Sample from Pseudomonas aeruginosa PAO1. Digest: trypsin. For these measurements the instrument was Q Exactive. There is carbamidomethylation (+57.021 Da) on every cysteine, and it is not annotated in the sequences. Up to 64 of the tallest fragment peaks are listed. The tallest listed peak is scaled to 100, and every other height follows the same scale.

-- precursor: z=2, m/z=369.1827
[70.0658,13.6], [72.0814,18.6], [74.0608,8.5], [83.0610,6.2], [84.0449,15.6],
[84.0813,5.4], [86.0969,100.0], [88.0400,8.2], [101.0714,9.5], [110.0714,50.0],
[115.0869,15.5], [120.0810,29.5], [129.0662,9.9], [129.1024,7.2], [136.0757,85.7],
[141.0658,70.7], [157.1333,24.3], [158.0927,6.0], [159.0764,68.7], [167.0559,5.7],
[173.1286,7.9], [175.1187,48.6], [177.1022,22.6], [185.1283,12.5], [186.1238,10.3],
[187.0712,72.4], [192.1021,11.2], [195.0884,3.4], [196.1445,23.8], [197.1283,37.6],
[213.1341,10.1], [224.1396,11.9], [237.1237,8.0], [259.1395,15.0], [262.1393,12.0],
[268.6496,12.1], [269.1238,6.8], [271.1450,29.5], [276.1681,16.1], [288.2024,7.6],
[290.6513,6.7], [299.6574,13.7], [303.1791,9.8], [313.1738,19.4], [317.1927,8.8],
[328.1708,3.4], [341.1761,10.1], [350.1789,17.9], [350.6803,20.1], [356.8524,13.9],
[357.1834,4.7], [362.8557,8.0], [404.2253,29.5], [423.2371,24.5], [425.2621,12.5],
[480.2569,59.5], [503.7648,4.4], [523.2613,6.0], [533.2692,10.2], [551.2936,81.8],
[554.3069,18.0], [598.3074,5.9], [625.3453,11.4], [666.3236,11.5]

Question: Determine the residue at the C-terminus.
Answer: That is arginine (R).

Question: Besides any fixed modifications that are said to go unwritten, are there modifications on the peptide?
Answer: No reportable modification.

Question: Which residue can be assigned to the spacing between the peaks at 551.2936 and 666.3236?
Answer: The spacing of 115.0300 matches aspartate (D), whose residue mass is 115.0269.

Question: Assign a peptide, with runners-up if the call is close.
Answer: ADAGFTR (prob. 0.99)

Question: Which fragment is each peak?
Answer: 74.06 [imm. T] | 88.04 [imm. D] | 120.08 [imm. F] | 158.09 [y1-NH3] | 159.08 [a2] | 175.12 [y1] | 187.07 [b2] | 259.14 [y2-NH3] | 276.17 [y2] | 423.24 [y3] | 480.26 [y4] | 551.29 [y5] | 666.32 [y6]

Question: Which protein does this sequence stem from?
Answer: Ecotin (eco, Q9I088), residues 31 to 37.